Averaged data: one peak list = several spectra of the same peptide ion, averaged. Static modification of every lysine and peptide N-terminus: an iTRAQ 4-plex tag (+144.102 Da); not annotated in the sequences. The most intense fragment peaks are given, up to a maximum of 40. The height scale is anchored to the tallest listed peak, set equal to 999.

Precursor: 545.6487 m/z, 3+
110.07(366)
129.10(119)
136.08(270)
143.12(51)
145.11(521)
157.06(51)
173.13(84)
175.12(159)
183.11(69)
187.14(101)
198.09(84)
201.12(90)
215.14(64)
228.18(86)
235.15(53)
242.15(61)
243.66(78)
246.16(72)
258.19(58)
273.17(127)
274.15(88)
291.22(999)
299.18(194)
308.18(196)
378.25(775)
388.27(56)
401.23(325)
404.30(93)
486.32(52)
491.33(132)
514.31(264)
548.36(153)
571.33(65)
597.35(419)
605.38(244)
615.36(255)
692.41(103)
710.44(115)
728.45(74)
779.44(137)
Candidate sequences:
1) QQITIQSSGGLSK (0.99)
Residues whose order the peaks leave open: none
Peak identities: y1 291.22 | y2 378.25 | y3 491.33 | y4 548.36 | y5 605.38 | y6 692.41 | y7 779.44 | b1 273.17 | b2 401.23 | b3 514.31 | b4 615.36 | b5 728.45 | b4-18 597.35 | b5-18 710.44 | a3 486.32 | int(LS-28) 173.13 | int(LS-18) 183.11 | int(IT-28) 187.14 | int(LS) 201.12 | int(IT) 215.14 | int(QI) 242.15 | tag ion 145.11

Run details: Sample origin: Plasmodium falciparum. Ions fragmented via HCD.